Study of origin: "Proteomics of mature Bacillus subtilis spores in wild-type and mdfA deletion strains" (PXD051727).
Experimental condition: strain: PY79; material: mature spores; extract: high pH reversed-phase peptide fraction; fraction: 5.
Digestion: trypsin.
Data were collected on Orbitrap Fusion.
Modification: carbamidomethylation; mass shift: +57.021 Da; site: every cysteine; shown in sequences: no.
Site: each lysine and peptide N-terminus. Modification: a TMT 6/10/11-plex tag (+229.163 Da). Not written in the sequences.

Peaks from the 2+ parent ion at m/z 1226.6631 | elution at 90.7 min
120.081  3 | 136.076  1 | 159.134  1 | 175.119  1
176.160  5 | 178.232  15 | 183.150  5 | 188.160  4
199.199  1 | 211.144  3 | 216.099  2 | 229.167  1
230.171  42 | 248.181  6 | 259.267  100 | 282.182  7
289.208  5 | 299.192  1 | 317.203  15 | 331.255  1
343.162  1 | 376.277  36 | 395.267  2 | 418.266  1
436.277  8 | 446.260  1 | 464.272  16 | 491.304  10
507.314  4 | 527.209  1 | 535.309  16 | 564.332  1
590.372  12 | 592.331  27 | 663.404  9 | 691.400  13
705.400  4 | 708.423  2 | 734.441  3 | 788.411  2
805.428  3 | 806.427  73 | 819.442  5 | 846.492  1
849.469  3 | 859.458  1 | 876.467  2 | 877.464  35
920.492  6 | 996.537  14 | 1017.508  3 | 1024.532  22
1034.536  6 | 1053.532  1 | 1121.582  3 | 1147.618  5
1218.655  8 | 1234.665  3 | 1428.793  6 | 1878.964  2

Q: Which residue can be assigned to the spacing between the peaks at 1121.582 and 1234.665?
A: The spacing comes out at 113.083. That corresponds to leucine or isoleucine (L/I), residue mass 113.084.

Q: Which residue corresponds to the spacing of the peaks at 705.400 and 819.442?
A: The residue mass of asparagine (N) is 114.043, which matches the gap of 114.042.

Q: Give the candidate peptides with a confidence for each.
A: SFAGVDAFPIALNTNDVDK (0.99)

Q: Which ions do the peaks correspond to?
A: 376.277 [y1]; 491.304 [y2]; 590.372 [y3]; 705.400 [y4]; 819.442 [y5]; 920.492 [y6]; 1034.536 [y7]; 1147.618 [y8]; 1218.655 [y9]; 1428.793 [y11]; 317.203 [b1]; 464.272 [b2]; 535.309 [b3]; 592.331 [b4]; 691.400 [b5]; 806.427 [b6]; 877.464 [b7]; 1024.532 [b8]; 1121.582 [b9]; 1234.665 [b10]; 1017.508 [y7-17]; 446.260 [b2-18]; 788.411 [b6-18]; 859.458 [b7-18]; 289.208 [a1]; 436.277 [a2]; 507.314 [a3]; 564.332 [a4]; 663.404 [a5]; 849.469 [a7]; 996.537 [a8]; 183.150 [int(PI-28)]; 211.144 [int(PI)]; 216.099 [int(NT)]; 282.182 [int(PIA)]; 343.162 [int(AGVD)]; 395.267 [int(PIAL)]; 120.081 [immonium F]; 230.171 [whole tag]